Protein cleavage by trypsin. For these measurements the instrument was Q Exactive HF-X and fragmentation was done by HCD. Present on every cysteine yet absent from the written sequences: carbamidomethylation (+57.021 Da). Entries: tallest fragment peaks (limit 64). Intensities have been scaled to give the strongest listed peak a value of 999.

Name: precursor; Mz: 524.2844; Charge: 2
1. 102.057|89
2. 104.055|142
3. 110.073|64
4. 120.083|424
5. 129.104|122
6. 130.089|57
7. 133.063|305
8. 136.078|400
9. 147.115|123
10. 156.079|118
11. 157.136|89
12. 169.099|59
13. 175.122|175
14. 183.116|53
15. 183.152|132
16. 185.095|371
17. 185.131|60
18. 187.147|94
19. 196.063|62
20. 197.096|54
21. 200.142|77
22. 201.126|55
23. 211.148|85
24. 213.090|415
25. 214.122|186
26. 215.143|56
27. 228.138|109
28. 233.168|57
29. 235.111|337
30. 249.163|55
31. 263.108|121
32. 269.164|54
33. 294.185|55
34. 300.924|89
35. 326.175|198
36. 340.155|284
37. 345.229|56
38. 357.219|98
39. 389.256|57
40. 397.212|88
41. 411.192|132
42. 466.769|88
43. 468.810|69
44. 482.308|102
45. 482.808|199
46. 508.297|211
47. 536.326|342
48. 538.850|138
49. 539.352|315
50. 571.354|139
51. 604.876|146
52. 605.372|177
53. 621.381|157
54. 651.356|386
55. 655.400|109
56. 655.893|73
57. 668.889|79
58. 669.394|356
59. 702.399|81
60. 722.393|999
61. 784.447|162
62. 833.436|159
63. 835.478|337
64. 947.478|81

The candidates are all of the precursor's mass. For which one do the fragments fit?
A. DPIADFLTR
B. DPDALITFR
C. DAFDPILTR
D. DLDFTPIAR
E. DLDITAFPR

Option: A; peptide: DPIADFLTR. In terms of matched b and y ions, the counts are 10 for A, 5 for B, 3 for C, 2 for D and 2 for E.

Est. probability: 99%
Fragment ions:
120.083	imm(F)
175.122	y1
185.095	a2
213.090	b2
326.175	b3
389.256	y3
397.212	b4
466.769	y8^2+
536.326	y4
651.356	y5
722.393	y6
835.478	y7